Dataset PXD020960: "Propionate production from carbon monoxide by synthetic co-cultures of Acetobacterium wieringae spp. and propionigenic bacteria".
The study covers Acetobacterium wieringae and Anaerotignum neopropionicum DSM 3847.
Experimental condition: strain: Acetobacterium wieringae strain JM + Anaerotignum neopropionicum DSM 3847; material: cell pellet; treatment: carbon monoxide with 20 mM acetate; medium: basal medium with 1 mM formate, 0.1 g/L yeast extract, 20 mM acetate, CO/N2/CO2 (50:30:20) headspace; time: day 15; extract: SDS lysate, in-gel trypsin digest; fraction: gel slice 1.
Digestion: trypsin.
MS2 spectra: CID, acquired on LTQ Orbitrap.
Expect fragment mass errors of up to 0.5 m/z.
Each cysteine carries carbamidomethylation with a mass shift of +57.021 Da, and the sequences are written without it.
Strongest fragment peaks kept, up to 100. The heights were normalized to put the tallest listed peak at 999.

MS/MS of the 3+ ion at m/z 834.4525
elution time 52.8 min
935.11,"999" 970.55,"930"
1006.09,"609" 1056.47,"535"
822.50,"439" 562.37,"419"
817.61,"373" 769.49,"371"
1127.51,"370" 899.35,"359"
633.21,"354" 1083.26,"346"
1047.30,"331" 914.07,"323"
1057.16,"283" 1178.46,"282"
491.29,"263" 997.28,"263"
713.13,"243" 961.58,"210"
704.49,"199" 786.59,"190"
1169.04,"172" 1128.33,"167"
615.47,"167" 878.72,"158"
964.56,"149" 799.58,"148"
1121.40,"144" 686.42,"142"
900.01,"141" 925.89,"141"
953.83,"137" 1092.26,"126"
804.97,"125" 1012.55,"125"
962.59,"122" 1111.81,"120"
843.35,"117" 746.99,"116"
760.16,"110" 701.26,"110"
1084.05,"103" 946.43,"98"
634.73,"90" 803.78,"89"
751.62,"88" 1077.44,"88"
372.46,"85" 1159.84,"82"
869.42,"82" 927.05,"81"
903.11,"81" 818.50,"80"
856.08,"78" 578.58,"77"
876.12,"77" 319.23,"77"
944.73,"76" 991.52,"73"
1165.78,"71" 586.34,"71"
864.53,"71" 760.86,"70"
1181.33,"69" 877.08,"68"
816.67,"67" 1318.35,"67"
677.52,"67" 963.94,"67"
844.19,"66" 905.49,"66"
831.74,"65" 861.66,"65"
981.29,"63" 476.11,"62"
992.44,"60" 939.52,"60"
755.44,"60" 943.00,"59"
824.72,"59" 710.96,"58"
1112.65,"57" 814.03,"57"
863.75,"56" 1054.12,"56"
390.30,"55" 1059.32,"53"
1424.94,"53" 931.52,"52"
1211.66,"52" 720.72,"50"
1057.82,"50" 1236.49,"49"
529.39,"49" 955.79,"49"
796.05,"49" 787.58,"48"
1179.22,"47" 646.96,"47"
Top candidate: IFATYTQEQVDKIFLAAATAATK
Certainty: 99%
Modified residues: none; Chemical formula: C115H181N27O35; Calculated monoisotopic mass: 2500.3213 Da; Precursor mass error: +5.7 ppm; Explained intensity: 56%; Protein match: Aldehyde-alcohol dehydrogenase (adhE, A0A136WFY6); Species: Anaerotignum neopropionicum; Neutral mass: 2500.336 Da; Order not fixed by the main ion series: I1-F2, A3-Y5, Q7-K12
Peak labels: 319.23 is y3 | 390.30 is y4 | 491.29 is y5 | 562.37 is y6 | 633.21 is y7 | 704.49 is y8 | 817.61 is y9 | 964.56 is y10 | 903.11 is y17^2 | 953.83 is y18^2 | 1121.40 is y21^2 | 1424.94 is b12 | 713.13 is b12^2 | 769.49 is b13^2 | 843.35 is b14^2 | 899.35 is b15^2 | 935.11 is b16^2 | 970.55 is b17^2 | 1006.09 is b18^2 | 1056.47 is b19^2 | 1092.26 is b20^2 | 1127.51 is b21^2 | 1178.46 is b22^2 | 615.47 is y7-H2O | 686.42 is y8-H2O | 799.58 is y9-H2O | 961.58 is b17-H2O^2 | 997.28 is b18-H2O^2 | 1083.26 is b20-H2O^2 | 818.50 is y9+i